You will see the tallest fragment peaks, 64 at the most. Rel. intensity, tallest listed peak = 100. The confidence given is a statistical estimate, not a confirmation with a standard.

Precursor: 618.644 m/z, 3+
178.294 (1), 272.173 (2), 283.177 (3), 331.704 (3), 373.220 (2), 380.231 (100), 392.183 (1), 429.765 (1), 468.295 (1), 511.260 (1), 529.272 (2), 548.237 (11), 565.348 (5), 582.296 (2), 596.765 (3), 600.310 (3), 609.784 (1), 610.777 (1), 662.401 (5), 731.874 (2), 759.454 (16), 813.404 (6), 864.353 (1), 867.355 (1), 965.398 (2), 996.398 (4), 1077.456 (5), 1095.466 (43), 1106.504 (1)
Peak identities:
y4 468.295
y5 565.348
y5 2+ 283.177
y6 662.401
y6 2+ 331.704
y7 759.454
y7 2+ 380.231
y8 2+ 429.765
y13 2+ 731.874
y14 2+ 813.404
b3 392.183
b8 996.398
b9 1095.466
b9-H2O 1077.456
Peptide call: DLYTDSDWVPPPPPVR
Estimated confidence: fairly high, 90%
Chemical formula: C86H124N20O26
Bond coverage: 7 of 15
Protein match: RNA-binding protein 15 (Rbm15, Q0VBL3)
Location: 578-593
Species: Mus musculus
Precursor neutral mass: 1852.910 Da

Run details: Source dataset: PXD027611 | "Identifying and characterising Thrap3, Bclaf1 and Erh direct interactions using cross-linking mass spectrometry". Organism of origin: Mus musculus. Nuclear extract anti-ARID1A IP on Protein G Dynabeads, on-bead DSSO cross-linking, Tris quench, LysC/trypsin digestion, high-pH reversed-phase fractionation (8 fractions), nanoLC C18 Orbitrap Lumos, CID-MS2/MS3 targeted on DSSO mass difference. Conditions of this sample: strain: mouse embryonic stem cells; material: nuclear extract; treatment: DSSO cross-linking; extract: anti-ARID1A immunoprecipitation, high-pH reversed-phase fractionated. The peptides result from digestion with trypsin. How were the spectra acquired? On Orbitrap Fusion Lumos, using CID.